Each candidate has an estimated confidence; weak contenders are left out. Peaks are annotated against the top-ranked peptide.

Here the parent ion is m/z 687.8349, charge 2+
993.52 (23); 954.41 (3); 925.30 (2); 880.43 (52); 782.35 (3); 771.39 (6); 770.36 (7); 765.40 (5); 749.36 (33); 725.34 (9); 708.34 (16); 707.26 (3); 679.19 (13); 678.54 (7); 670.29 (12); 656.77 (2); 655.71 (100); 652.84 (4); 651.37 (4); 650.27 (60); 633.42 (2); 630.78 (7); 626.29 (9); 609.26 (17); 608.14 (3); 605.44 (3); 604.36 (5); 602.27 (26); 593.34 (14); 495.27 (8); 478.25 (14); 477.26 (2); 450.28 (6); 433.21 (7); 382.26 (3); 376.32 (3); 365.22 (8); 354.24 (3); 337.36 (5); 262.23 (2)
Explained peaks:
262.23  y2
354.24  a4
365.22  b4-NH3
376.32  y3
382.26  b4
433.21  y4
477.26  b5-H2O
478.25  b5-NH3
495.27  b5
593.34  y5
602.27  y11^2+
609.26  b6-NH3
626.29  b6
630.78  y12^2+
650.27  y6
651.37  y6 M+1
708.34  b7-NH3
725.34  b7
749.36  y7
765.40  b8-NH3
782.35  b8
880.43  y8
993.52  y9
Ranked matches:
* NGPILMVGC[+57.0215]GNSR (99%)
PTMs: carbamidomethylation on C9
Chemical formula: C55H95N19O18S2
Share of listed intensity explained: 64%
Bonds covered: 10 of 12
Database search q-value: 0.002
Protein: Methyltransferase type 11 domain-containing protein (PAPYR_6439, A0ABQ8UF84)
Position in protein: 42-54

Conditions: Species of origin: Paratrimastix pyriformis. Recorded for this sample: material: cells; tmt channels: differential centrifugation subcellular fractions (LOPIT). Digestion was done with trypsin. Acquisition: CID on Orbitrap Fusion. Low-resolution MS/MS; allow 0.5 m/z on fragment masses.